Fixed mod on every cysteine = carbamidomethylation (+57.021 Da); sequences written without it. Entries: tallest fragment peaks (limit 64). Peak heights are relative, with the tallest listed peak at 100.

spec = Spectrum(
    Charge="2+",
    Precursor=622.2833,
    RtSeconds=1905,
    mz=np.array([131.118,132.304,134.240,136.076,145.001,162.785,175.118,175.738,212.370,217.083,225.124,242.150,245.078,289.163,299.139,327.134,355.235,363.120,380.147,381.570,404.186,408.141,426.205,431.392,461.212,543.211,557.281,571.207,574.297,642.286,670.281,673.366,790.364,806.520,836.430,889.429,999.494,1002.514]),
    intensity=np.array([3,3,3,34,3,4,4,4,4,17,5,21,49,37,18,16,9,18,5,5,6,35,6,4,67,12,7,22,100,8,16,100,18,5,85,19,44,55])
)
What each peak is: y1 175.118; y2 289.163; y3 404.186; y4 461.212; y5 574.297; y6 673.366; y7 836.430; y8 999.494; b2 245.078; b3 408.141; b4 571.207; b5 670.281; a2 217.083; a3 380.147; a4 543.211; int. YY-CO 299.139; int. YY 327.134; int. YYV 426.205; imm(Y) 136.076
Match: N[Deamidated]EYYVLGDNR
Probability correct: 0.98
Modifications: deamidation on N1; Chemical formula: C54H78N14O20; Monoisotopic mass: 1242.5517 Da; Precursor error: +0.3 ppm; Matched intensity: 77%; Backbone bonds with an ion: 8 of 9; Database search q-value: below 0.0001; Organism: Ferrimicrobium acidiphilum; Order not fixed by the main ion series: N1-E2

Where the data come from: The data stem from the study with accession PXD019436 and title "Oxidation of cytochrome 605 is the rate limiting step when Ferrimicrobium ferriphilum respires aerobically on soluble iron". This one is from Ferrimicrobium acidiphilum DSM 19497. Recorded for this sample: strain: DSM 19497; material: cells. The peptides result from digestion with trypsin. Instrument = Orbitrap Fusion; fragmentation = HCD.